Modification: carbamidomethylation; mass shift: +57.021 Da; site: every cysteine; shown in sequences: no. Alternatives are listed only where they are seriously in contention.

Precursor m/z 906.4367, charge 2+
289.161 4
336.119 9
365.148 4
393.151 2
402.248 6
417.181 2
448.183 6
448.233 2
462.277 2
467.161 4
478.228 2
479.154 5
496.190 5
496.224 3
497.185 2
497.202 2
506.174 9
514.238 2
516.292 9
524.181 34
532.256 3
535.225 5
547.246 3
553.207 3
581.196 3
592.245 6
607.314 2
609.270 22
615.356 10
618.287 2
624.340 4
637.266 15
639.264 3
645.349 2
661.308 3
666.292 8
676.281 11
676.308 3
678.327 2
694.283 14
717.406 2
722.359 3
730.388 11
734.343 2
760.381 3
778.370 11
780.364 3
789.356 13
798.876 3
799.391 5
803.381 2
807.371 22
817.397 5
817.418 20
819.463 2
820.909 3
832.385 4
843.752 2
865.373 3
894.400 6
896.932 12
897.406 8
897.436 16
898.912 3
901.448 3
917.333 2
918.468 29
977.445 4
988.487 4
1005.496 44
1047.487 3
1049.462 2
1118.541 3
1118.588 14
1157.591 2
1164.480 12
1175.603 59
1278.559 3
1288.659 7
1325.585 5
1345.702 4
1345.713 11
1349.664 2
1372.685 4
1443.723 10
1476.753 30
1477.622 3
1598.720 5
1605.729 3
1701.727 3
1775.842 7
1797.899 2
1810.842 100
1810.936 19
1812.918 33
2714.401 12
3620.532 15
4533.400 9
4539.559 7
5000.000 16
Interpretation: DGYMGIGLSTSDVNLNR
Confidence: 0.99
Chemical formula: C75H122N22O28S | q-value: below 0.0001
Annotated peaks:
* 289.161 = y(2) +NR
* 402.248 = y(3) +L
* 516.292 = y(4) +N
* 615.356 = y(5) +V
* 730.388 = y(6) +D
* 817.418 = y(7) +S
* 918.468 = y(8) +T
* 1005.496 = y(9) +S
* 1118.588 = y(10) +L
* 1175.603 = y(11) +G
* 1345.702 = y(13) +GI
* 1476.753 = y(14) +M
* 336.119 = b(3) +DGY
* 467.161 = b(4) +M
* 524.181 = b(5) +G
* 637.266 = b(6) +I
* 694.283 = b(7) +G
* 807.371 = b(8) +L
* 894.400 = b(9) +S
* 799.391 = y(7)-H2O
* 901.448 = y(8)-NH3
* 988.487 = y(9)-NH3
* 1157.591 = y(11)-H2O
* 506.174 = b(5)-H2O
* 676.281 = b(7)-H2O
* 789.356 = b(8)-H2O
* 977.445 = b(10)-H2O
* 1278.559 = b(13)-H2O
* 496.190 = a(5)
* 609.270 = a(6)
* 666.292 = a(7)
* 897.436 = precursor-H2O++

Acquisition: Source species: Adineta vaga. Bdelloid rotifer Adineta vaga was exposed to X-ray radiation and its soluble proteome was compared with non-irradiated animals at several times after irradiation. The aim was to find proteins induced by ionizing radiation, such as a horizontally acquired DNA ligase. Recorded for this sample: material: whole animal soluble protein extract. Protease: trypsin. For these measurements the instrument was timsTOF Pro.